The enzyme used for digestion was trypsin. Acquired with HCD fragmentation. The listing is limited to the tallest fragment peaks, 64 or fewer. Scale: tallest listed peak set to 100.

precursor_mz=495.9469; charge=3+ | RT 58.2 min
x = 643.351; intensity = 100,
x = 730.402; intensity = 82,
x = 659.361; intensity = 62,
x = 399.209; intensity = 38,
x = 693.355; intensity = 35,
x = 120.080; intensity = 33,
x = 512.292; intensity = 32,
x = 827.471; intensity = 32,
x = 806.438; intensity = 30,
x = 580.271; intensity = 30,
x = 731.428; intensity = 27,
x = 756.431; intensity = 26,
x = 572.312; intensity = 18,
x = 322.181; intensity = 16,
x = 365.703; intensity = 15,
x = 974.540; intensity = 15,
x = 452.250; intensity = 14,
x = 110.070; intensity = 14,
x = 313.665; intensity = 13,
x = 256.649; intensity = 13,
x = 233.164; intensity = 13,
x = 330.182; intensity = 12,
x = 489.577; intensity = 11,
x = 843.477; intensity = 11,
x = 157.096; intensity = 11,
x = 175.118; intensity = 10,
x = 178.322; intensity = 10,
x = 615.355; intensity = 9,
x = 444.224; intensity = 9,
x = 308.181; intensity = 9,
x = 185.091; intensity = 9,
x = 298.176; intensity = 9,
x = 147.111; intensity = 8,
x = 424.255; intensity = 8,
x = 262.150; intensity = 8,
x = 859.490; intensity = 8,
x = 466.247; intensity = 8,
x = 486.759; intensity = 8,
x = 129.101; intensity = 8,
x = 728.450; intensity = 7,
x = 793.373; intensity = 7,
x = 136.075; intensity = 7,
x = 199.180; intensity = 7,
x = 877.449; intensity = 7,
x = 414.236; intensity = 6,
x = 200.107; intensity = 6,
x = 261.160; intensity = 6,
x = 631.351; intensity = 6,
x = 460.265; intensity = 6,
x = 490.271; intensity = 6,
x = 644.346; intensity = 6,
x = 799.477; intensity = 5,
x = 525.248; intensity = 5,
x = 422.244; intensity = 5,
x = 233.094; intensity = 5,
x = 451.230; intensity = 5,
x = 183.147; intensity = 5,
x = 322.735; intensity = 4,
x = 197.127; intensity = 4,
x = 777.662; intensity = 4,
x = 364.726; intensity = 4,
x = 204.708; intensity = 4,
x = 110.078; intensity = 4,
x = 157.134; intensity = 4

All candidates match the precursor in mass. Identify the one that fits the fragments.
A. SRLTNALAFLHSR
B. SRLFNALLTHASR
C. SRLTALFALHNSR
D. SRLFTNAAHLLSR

SRLTNALAFLHSR, option A. Matching b and y ions: 19 for A, 2 for B, 2 for C and 2 for D.

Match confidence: confident
Peak assignments:
* 643.351 = b6
* 730.402 = y6
* 659.361 = y5
* 399.209 = y3
* 120.080 = imm. F
* 512.292 = y4
* 827.471 = b8
* 756.431 = b7
* 572.312 = b5
* 322.181 = b6++
* 365.703 = y6++
* 974.540 = b9
* 110.070 = imm. H
* 313.665 = b6-NH3++
* 256.649 = y4++
* 233.164 = internal FL-CO
* 330.182 = y5++
* 843.477 = y7
* 175.118 = y1
* 615.355 = a6
* 262.150 = y2
* 414.236 = b8++
* 200.107 = y3++
* 261.160 = internal FL
* 490.271 = prec-NH3+++
* 799.477 = a8
* 422.244 = y7++